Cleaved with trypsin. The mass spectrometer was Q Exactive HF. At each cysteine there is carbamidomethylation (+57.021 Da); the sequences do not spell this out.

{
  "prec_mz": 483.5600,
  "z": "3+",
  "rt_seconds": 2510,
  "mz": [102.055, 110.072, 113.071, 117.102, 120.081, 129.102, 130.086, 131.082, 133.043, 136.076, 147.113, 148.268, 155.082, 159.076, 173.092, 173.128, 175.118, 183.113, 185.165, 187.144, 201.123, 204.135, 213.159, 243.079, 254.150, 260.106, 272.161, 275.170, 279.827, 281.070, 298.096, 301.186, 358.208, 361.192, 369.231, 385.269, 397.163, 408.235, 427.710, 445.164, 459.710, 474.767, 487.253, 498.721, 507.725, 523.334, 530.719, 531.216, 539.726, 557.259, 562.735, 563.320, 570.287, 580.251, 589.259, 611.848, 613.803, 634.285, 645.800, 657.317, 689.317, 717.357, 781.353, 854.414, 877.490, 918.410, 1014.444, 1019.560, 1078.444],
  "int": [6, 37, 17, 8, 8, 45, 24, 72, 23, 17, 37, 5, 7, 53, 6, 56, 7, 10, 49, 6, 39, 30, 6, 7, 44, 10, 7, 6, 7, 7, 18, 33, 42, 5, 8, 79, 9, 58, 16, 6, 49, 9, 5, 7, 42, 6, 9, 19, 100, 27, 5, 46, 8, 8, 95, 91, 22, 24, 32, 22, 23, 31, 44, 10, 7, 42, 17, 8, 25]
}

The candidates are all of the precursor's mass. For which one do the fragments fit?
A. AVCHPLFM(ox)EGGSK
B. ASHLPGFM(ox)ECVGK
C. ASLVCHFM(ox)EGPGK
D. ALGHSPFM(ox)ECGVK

C, which is ASLVCHFM(ox)EGPGK.

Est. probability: 99%
Peak identities:
147.113: y1
204.135: y2
301.186: y3
358.208: y4
487.253: y5
634.285: y6
781.353: y7
918.410: y8
459.710: y8^2
1078.444: y9
539.726: y9^2
589.259: y10^2
645.800: y11^2
689.317: y12^2
159.076: b2
272.161: b3
129.102: y1-H2O
130.086: y1-NH3
570.287: y6-CH4SO
717.357: y7-CH4SO
854.414: y8-CH4SO
427.710: y8-CH4SO^2
1014.444: y9-CH4SO
507.725: y9-CH4SO^2
530.719: y9-H2O^2
531.216: y9-NH3^2
557.259: y10-CH4SO^2
580.251: y10-H2O^2
613.803: y11-CH4SO^2
657.317: y12-CH4SO^2
254.150: b3-H2O
131.082: a2
155.082: GP internal
173.128: SL-CO internal
183.113: SL-H2O internal
185.165: LV-CO internal
201.123: SL internal
213.159: LV internal
260.106: VC internal
298.096: CH internal
397.163: VCH internal
445.164: CHF internal
102.055: immonium E
110.072: immonium H
120.081: immonium F
133.043: immonium C(cam)